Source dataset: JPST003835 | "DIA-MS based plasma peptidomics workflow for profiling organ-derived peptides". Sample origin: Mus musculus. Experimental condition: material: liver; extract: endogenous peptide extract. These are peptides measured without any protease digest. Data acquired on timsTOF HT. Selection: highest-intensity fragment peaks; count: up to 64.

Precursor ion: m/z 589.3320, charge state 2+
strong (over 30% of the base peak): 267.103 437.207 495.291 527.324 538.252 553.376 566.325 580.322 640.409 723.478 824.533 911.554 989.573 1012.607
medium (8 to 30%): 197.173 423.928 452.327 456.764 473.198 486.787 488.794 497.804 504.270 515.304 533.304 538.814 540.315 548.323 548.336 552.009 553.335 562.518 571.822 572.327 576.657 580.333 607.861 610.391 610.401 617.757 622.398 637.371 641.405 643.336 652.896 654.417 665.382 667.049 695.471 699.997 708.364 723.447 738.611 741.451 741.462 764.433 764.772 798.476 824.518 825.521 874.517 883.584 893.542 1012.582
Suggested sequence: TSPKLITGLTM(ox)
Est. probability: 99%
PTMs: oxidation on M11; Error: +6.0 ppm; Share of listed intensity explained: 51%; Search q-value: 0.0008; Organism: Mus musculus; Precursor neutral mass: 1176.649 Da; Residues the ladder does not order: P3-K4
Peak assignments: 911.554 is b9; 267.103 is y2; 640.409 is b6; 580.322 is prec-H2O++; 1012.607 is b10; 989.573 is y9; 553.376 is int PKLIT; 495.291 is y9++; 527.324 is b5; 538.252 is y5; 437.207 is y4; 798.476 is b8; 452.327 is int PKLI; 723.447 is b7-H2O; 622.398 is b6-H2O; 741.451 is b7; 538.814 is y10++; 874.517 is y8-H2O; 497.804 is b10-H2O++; 764.433 is y7; 610.391 is int PKLITG; 893.542 is b9-H2O